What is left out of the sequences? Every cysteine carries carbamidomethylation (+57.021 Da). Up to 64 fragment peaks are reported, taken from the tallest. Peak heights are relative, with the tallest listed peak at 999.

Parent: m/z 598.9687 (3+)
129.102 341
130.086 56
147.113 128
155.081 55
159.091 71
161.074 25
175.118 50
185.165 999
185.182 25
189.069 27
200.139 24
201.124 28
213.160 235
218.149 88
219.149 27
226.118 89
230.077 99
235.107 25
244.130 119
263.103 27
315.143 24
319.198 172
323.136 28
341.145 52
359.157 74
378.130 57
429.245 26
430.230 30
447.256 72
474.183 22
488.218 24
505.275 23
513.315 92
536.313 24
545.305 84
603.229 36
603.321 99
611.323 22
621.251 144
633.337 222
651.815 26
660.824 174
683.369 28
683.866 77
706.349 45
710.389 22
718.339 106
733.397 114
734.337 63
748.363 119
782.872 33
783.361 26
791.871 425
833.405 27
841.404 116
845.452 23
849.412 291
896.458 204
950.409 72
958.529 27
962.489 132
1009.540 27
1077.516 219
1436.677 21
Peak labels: [(147.113, "y1"), (218.149, "y2"), (319.198, "y3"), (447.256, "y4"), (633.337, "y5"), (748.363, "y6"), (849.412, "y7"), (962.489, "y8"), (1077.516, "y9"), (660.824, "y11++"), (718.339, "y12++"), (791.871, "y13++"), (841.404, "y14++"), (213.160, "b2"), (833.405, "b7"), (129.102, "y1-H2O"), (130.086, "y1-NH3"), (200.139, "y2-H2O"), (201.124, "y2-NH3"), (429.245, "y4-H2O"), (430.230, "y4-NH3"), (651.815, "y11-H2O++"), (782.872, "y13-H2O++"), (783.361, "y13-NH3++"), (185.165, "a2"), (235.107, "internal FD-CO"), (244.130, "internal DK"), (263.103, "internal FD"), (315.143, "internal WQ"), (359.157, "internal DDK"), (378.130, "internal FDD"), (474.183, "internal DDKD"), (159.091, "immonium W")]
Rank 1: IVFDDKDITDWQTAK
Estimated probability: 0.99
Lower-ranked matches: none in contention
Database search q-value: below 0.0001; Neutral mass: 1793.884 Da; Residues whose order the peaks leave open: D5-K6

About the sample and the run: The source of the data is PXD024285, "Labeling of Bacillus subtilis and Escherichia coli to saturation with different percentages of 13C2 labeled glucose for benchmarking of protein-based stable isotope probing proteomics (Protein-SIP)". The study's record names Escherichia coli and Bacillus subtilis subsp. subtilis 6051-HGW. Experimental condition: strain: K12; material: cells; medium: M9 minimal medium with glucose; treatment: glucose-2-13C labeling; dose: 0% 13C2 glucose (natural abundance). The enzyme used for digestion was trypsin. The peptide ions were fragmented by HCD; the mass spectrometer was Q Exactive Plus.